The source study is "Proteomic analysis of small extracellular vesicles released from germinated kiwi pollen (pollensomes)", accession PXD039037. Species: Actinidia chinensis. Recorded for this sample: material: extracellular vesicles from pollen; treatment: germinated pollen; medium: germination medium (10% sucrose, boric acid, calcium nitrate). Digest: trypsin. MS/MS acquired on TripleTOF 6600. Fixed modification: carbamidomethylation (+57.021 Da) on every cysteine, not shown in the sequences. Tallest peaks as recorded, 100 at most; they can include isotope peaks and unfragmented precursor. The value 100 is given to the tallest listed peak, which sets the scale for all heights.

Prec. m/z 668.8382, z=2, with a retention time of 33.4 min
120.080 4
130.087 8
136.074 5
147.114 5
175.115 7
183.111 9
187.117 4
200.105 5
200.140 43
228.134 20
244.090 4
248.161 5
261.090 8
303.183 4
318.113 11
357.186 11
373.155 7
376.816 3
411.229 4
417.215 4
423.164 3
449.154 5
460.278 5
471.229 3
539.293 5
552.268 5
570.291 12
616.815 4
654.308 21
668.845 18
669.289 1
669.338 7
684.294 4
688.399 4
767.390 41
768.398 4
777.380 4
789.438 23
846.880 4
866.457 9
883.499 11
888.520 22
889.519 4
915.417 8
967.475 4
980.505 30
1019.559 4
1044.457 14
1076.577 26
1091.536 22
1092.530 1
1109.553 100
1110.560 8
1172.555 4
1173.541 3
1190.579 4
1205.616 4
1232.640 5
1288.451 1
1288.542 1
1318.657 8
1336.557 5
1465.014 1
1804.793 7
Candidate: NIENVLDQYTK (prob. 99%)
Molecular formula: C58H93N15O21
Mass error: -3.9 ppm
Intensity explained: 59%
Bonds covered: 9 of 10
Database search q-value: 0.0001
Source protein: Uridine kinase (CEY00_Acc05631, A0A2R6RK61)
Location: 182-192
Taxon: Actinidia chinensis
Fragment assignments:
mz,ion
1109.553,y9
200.140,a2
767.390,y6
980.505,y8
1091.536,y9-H2O
654.308,y5
228.134,b2
668.845,precursor++
570.291,b5
866.457,y7
130.087,y1-NH3
1110.560,y9 isotope
136.074,immonium Y
147.114,y1
248.161,y2
539.293,y4
552.268,b5-H2O
768.398,y6 isotope
411.229,y3
1172.555,b10-H2O
1190.579,b10
1205.616,y10-NH3
471.229,b4
1173.541,b10-NH3
1092.530,y9-H2O isotope